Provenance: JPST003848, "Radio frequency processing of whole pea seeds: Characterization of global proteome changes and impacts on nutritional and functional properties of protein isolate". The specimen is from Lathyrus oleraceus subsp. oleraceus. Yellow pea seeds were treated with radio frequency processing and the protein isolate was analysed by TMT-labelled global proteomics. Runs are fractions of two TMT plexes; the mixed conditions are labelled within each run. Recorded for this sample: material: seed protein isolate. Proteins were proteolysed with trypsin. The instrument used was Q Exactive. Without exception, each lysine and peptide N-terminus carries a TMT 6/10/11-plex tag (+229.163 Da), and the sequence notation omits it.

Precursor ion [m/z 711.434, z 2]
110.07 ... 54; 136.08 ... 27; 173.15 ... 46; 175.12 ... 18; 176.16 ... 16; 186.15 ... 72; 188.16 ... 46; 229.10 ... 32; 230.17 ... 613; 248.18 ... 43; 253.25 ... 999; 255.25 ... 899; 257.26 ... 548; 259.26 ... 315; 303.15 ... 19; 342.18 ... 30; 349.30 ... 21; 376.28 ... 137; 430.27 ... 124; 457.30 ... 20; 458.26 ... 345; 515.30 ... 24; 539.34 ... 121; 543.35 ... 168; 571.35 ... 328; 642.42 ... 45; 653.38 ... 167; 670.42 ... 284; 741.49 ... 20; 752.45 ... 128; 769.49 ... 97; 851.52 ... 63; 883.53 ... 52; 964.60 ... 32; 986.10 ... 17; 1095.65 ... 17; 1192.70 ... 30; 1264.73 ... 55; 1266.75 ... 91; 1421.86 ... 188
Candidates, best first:
#1 PMIVVNYK - 99%
Matched intensity: 47% | Backbone bonds with an ion: 7 of 7 | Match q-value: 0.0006 | Measured neutral mass: 1420.853 Da | Residues whose order the peaks leave open: none
Matched peaks:
imm(Y) 136.08
cleaved tag 230.17
y1 376.28
a2 430.27
b2 458.26
y2 539.34
a3 543.35
b3 571.35
a4 642.42
y3 653.38
b4 670.42
a5 741.49
y4 752.45
b5 769.49
y5 851.52
b6 883.53
y6 964.60
y7 1095.65
parent 1421.86